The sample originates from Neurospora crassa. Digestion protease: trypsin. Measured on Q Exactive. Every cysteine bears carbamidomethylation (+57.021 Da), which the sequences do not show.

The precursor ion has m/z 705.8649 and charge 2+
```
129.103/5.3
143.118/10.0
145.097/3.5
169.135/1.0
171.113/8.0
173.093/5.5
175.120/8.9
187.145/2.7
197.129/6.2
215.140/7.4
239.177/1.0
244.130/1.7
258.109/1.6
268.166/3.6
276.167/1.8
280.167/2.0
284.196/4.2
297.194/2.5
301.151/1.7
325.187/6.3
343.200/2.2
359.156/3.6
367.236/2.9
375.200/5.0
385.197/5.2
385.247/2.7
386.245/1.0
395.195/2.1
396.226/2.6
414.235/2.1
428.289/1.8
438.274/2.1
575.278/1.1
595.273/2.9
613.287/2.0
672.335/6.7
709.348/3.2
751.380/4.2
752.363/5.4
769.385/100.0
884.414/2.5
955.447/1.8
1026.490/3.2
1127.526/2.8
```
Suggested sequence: GIITAADPPAEAER - very high, 99%
Formula: C60H99N17O22
Calculated mass: 1409.7151 Da
Share of listed intensity explained: 84%
Bonds covered: 10 of 13
Protein: Orotidine 5'-phosphate decarboxylase (pyr-4, P05035)
Measured neutral mass: 1409.715 Da
Peak assignments:
143.118 → a2
145.097 → int TA-CO
171.113 → b2
173.093 → int TA
175.120 → y1
187.145 → int IT-CO
197.129 → int IT-H2O
215.140 → int IT
244.130 → int TAA
258.109 → int AAD
284.196 → b3
359.156 → int TAAD
367.236 → b4-H2O
375.200 → y3
385.197 → y7++
385.247 → b4
395.195 → int PPAE
438.274 → b5-H2O
575.278 → y5
595.273 → int PPAEAE
672.335 → y6
751.380 → y7-H2O
752.363 → y7-NH3
769.385 → y7
884.414 → y8
955.447 → y9
1026.490 → y10
1127.526 → y11